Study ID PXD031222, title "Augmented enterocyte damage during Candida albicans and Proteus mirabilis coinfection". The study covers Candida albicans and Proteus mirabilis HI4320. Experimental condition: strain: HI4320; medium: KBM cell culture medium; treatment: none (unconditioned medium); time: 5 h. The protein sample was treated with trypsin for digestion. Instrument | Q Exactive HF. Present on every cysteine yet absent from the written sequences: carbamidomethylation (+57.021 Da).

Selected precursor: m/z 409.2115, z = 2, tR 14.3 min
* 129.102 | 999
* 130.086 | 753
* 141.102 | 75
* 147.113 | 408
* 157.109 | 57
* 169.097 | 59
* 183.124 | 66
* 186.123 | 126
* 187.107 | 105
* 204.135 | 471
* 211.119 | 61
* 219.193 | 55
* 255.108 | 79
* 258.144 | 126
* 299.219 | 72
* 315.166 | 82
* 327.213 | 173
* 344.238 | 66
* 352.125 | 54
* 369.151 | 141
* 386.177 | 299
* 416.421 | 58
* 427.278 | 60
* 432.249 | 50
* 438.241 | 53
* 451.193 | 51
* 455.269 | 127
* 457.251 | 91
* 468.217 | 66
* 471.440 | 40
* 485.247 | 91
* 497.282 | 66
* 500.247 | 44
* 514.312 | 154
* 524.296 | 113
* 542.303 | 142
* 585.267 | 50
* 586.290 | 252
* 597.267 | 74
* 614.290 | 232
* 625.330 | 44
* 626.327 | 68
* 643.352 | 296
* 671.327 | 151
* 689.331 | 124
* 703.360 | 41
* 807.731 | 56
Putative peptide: NDRVEGK, firm, 99%
Formula: C32H56N12O13 | Theoretical neutral mass: 816.4090 Da | Precursor mass error: -0.7 ppm | Bond coverage: 4 of 6 | Protein: 30S ribosomal protein S1 (rpsA, B4ET27) | Species: Proteus mirabilis | Neutral mass: 816.408 Da | Stretches of unproven order: N1-R3
Peaks accounted for: 129.102 = y1-18, 130.086 = y1-17, 147.113 = y1, 186.123 = y2-18, 187.107 = y2-17, 204.135 = y2, 315.166 = y3-18, 369.151 = b3-17, 386.177 = b3, 432.249 = y4, 457.251 = a4, 468.217 = b4-17, 485.247 = b4, 500.247 = int DRVE, 586.290 = a5, 597.267 = b5-17, 614.290 = b5